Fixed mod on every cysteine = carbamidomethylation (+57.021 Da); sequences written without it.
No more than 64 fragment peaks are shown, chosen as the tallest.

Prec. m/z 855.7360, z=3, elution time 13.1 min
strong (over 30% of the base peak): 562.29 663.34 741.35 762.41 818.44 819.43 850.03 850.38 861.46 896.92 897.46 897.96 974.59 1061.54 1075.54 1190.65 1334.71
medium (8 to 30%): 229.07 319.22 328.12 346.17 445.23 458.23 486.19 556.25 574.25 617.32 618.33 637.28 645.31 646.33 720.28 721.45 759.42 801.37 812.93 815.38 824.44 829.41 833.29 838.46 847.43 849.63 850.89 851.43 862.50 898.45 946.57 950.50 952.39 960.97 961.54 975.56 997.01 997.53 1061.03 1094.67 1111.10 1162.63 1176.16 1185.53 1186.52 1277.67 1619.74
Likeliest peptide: ESEVEAKPAEDFASEKPSAEDTAK
Certainty: secure, 99%
Mods: none
Chemical formula: C108H169N27O45
Calculated mass: 2564.1766 Da
Intensity explained: 30%
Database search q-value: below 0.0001
Organism: Nitrosopumilus maritimus
Residues the ladder does not order: E1-E3, P8-D11, F12-A13, P17-D21, T22-K24
Peak annotations: 319.22: y3+, 328.12: b3-H2O+, 346.17: b3+, 445.23: b4+, 556.25: b5-H2O+, 574.25: b5+, 645.31: b6+, 812.93: y15++ or y23+++, 818.44: y8+, 819.43: y8+ isotope, 850.03: p-H2O+++, 896.92: y17++, 946.57: y9+, 960.97: y18++, 1061.03: y20++, 1075.54: y10+, 1162.63: y11+, 1185.53: b11+, 1186.52: b11+ isotope, 1619.74: b15+

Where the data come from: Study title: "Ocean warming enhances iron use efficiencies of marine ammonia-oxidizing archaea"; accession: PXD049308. The sample was taken from Nitrosopumilus maritimus SCM1. Sample conditions: strain: SCM1; material: whole cells; medium: trace metal clean medium with 1 mM ammonia. Proteins were cut into peptides with trypsin. Instrument | Orbitrap Fusion. Expect fragment mass errors of up to 0.5 m/z.